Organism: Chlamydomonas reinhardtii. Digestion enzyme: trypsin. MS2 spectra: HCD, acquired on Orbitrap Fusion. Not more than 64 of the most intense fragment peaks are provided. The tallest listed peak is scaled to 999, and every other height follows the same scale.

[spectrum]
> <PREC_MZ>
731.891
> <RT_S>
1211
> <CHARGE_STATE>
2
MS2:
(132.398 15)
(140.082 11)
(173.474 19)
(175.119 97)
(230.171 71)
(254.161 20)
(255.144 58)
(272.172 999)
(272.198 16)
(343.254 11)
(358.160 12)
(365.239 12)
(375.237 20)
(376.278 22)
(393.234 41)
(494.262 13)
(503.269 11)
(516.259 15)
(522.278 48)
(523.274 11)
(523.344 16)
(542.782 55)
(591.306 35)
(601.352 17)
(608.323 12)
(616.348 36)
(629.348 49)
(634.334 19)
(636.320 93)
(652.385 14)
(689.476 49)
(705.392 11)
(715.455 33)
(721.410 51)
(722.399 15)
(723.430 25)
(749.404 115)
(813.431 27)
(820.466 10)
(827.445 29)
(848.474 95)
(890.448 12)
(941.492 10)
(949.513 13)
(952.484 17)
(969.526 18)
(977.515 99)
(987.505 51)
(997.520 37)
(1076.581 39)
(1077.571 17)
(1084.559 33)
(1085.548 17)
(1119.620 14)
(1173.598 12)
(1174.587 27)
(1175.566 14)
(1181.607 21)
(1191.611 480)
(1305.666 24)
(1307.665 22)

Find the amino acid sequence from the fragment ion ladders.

A neutral mass of 1461.767 Da follows from the precursor at m/z 731.891 with charge 2+.

Stepping through the b ions from the N-terminus, beginning from a proton (1.007):
b1 393.234: +392.227 = Y with the terminal +229.16
b2 522.278: +129.044 = E
b3 636.320: +114.042 = N
b4 749.404: +113.084 = L/I
b5 848.474: +99.070 = V
b6 977.515: +129.041 = E
b7 1076.581: +99.066 = V
b8 1191.611: +115.030 = D
Between the last b ion and the whole peptide (MH+ - H2O): 253.15 = a gap, perhaps P + R

That gives [+229.1629]-YENLVEVD{253.15}; these steps do not settle the rest. Any L could be I.

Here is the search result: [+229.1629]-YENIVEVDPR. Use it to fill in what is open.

253.15: PR, 253.154 by calculation
Its calculated mass is 1461.767 Da, and the precursor gives 1461.767.

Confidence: secure
Ion assignments: 175.119 -> y1; 230.171 -> tag ion; 254.161 -> y2-H2O; 255.144 -> y2-NH3; 272.172 -> y2; 365.239 -> a1; 393.234 -> b1; 522.278 -> b2; 608.323 -> a3; 636.320 -> b3; 721.410 -> a4; 749.404 -> b4; 848.474 -> b5; 977.515 -> b6; 1076.581 -> b7; 1173.598 -> b8-H2O; 1174.587 -> b8-NH3; 1191.611 -> b8